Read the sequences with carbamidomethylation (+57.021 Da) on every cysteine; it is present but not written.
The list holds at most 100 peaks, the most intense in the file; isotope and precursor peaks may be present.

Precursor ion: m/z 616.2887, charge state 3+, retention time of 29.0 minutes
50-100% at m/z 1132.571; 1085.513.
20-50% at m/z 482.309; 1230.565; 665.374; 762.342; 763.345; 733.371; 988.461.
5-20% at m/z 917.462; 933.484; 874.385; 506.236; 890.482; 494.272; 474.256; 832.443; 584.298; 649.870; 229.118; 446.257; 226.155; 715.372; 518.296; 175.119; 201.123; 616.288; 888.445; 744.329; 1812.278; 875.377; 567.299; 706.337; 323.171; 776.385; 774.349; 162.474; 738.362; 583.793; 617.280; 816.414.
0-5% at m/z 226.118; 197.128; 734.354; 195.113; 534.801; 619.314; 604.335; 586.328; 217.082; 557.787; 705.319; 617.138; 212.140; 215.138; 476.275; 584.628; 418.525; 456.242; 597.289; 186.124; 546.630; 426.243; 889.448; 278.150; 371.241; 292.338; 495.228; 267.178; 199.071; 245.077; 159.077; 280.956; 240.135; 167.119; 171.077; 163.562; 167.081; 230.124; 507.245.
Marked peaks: y1 +R 175.12, y4 +PPL 482.31, y9 988.46, y10 +P 1085.51, b2 +GK 186.12, b7 762.34, y7-H3PO4 665.37, y8-NH3 874.39, y9-H3PO4 890.48, y10-H3PO4^2 494.27, b3-H2O 267.18, b6-H2O 584.30, b7-H2O 744.33, a7 734.35, prec^3 616.29, internal-PPQ 323.17, b7 13C 763.35
Candidate sequences:
  GKVESTCPPQGGS(ph)PPLR: fairly high, 90%
Mods: phosphorylation on S13
Formula: C74H124N23O28PS
Calculated mass: 1845.8444 Da
Error: -0.1 ppm
Intensity explained: 41%
Source protein: Rab GTPase-binding effector protein 2 (LOC113047335, A0A6P6JXD7)
Precursor neutral mass: 1845.844 Da
Order not fixed by the main ion series: G1-K2, V3-C7, P9-S13, P14-L16

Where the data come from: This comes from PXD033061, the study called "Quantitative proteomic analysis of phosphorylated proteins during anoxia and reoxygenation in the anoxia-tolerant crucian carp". Sample organism: Carassius carassius. Proteins were proteolysed with trypsin. MS instrument: Q Exactive.